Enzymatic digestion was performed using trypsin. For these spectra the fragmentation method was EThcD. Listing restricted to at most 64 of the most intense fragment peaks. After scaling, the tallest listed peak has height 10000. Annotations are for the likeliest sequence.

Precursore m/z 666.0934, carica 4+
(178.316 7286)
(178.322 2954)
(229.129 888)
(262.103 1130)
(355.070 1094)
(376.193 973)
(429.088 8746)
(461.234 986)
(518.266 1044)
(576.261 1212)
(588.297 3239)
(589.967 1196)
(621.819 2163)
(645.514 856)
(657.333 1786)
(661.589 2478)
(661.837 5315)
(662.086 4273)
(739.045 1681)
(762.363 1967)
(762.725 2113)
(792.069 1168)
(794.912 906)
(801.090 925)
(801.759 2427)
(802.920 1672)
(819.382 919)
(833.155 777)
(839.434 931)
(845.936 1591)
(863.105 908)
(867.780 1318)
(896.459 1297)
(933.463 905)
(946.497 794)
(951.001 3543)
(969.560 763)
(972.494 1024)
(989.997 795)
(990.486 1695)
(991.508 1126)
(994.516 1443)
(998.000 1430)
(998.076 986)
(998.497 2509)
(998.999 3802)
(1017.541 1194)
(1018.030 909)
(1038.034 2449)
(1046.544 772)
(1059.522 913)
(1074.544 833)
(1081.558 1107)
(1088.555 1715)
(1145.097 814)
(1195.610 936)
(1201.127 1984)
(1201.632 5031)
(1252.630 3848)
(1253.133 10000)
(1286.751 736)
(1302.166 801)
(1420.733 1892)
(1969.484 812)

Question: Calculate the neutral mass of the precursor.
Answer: Result 2660.344 Da; calc: (m/z − 1.00728) × 4.

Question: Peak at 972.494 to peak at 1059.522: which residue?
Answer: That is a gap of 87.028, so it matches serine (S) (residue mass 87.032).

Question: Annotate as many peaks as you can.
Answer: {"262.103": "c(2)", "376.193": "y(3)", "518.266": "y(5)", "588.297": "c(5)", "621.819": "c(12)^2", "661.589": "prec-H2O^4", "661.837": "prec-NH3^4", "662.086": "prec-NH3^4 M+1", "739.045": "b(21)^3", "762.363": "c(7)", "762.725": "b(22)^3", "794.912": "z(15)^2", "801.090": "z(23)^3", "802.920": "y(15)^2", "839.434": "z(24)^3", "845.936": "c(16)^2", "896.459": "c(17)^2", "951.001": "z(18)^2", "972.494": "z(9)", "994.516": "z(19)^2", "1038.034": "z(20)^2", "1059.522": "z(10)", "1074.544": "c(10)", "1088.555": "z(21)^2", "1145.097": "y(22)^2", "1195.610": "c(23)^2", "1201.127": "z(23)^2", "1201.632": "z(23)^2 M+1", "1252.630": "c(24)^2", "1253.133": "c(24)^2 M+1", "1420.733": "z(13)"}

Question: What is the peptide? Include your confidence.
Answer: EDKPTSSKPSAPFITSTLQQAASNR (prob. 99%)

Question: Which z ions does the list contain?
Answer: z9, z10, z13, z15, z18, z19, z20, z21, z23 and z24.

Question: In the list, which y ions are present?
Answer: y3, y5, y15 and y22.